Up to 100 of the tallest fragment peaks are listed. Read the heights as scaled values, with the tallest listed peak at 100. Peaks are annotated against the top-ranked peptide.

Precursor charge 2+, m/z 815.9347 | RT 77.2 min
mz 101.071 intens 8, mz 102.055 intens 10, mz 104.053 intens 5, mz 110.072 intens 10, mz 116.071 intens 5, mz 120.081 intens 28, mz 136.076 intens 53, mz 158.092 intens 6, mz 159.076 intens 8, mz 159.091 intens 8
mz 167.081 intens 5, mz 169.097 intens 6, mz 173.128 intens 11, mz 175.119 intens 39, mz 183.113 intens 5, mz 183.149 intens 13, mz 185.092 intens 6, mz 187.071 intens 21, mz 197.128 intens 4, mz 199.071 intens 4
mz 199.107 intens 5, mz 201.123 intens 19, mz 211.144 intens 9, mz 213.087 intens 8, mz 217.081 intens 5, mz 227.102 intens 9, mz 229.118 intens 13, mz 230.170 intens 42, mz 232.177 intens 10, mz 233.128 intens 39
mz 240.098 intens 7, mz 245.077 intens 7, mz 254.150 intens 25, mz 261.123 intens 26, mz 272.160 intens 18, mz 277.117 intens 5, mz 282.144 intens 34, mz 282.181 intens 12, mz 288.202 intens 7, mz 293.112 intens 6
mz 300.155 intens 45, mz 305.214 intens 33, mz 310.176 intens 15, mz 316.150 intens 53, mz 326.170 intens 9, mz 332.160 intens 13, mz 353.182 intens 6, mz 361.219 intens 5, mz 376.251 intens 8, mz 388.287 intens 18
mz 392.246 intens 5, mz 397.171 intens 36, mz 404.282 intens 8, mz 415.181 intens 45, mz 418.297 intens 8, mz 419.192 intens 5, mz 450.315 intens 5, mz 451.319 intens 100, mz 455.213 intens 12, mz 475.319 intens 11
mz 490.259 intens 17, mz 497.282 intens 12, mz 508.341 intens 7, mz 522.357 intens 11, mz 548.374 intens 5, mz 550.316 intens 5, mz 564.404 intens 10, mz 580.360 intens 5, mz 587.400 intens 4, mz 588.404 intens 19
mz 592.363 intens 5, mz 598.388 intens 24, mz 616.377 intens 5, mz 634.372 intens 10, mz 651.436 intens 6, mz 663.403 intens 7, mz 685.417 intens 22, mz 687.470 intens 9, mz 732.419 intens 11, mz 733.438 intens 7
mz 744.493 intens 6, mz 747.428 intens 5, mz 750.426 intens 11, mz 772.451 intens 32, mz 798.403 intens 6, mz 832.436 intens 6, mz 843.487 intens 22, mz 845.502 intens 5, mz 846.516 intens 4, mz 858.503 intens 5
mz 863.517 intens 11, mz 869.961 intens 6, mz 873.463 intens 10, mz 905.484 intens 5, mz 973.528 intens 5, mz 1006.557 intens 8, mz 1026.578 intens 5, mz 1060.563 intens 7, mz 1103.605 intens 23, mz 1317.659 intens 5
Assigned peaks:
451.319 → y1
316.150 → SLD internal
136.076 → Imm-Y
300.155 → b3
415.181 → b4
397.171 → b4-18
282.144 → b3-18
305.214 → cleaved tag
772.451 → y4
120.081 → Imm-F
598.388 → y2
1103.605 → y7
843.487 → y5
685.417 → y3
187.071 → b2
272.160 → a3
332.160 → PYA internal
326.170 → DLP internal
1006.557 → y6
159.076 → a2
419.192 → PYAS internal
Hits:
* (ac)-GSLDLPYASSFK(tmtpro) | 0.99
Modified residues: acetylation on the N-terminus and a TMTpro tag on K12
Chemical formula: C69[13C]7H116N14[15N]2O23
Error: -1.6 ppm
Backbone bonds with an ion: 10 of 11
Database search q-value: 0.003
Observed mass: 1629.855 Da
Stretches of unproven order: G1-S2
Looks chimeric with: (tmtpro)-STGISLYYEMTDESLK(tmtpro) [z=3] - b3 550.316, y2 564.404, y3 651.436, b4 663.403, b5 750.426, b6 863.517, b7 1026.578

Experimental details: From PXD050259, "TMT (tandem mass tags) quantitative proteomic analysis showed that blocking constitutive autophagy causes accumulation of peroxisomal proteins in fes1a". The sample was taken from Arabidopsis thaliana. The proteins underwent trypsin digestion. Fragmentation was carried out by HCD, with Q Exactive HF as the instrument.